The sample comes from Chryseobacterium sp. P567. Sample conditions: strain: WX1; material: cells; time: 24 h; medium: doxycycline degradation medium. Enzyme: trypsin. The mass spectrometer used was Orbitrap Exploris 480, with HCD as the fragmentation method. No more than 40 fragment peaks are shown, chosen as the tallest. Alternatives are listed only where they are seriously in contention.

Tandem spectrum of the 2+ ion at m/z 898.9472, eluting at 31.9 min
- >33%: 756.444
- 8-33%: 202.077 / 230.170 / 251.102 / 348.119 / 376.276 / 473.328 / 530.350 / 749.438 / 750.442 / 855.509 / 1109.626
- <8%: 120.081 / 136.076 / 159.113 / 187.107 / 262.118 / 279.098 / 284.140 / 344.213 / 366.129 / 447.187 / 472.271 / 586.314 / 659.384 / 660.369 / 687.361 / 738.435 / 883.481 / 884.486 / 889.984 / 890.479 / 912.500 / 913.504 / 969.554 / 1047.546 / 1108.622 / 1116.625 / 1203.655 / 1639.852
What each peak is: {"y1 +K[TMT6plex]": 376.28, "y2 +P": 473.33, "y3 +G": 530.35, "y5 +PE": 756.44, "y6 +V": 855.51, "y7 +N": 969.55, "y8 +F": 1116.63, "y9 +S": 1203.66, "b2 +DY": 279.10, "b3 +S": 366.13, "y5-H2O": 738.44, "b3-H2O": 348.12, "b4-H2O": 447.19, "a2": 251.10, "internal-SV-CO": 159.11, "internal-SV": 187.11, "internal-FN": 262.12, "imm(F)": 120.08, "imm(Y)": 136.08, "cleaved tag": 230.17}
Rank 1: DYSVESFNVPEGPK[TMT6plex]
Confidence in the match: confident
Mods: a TMT 6/10/11-plex tag on K14; Mass error: -1.8 ppm; Matched intensity: 68%; Bonds covered: 10 of 13; Order taken from the database: D1-Y2, V4-E5, P10-E11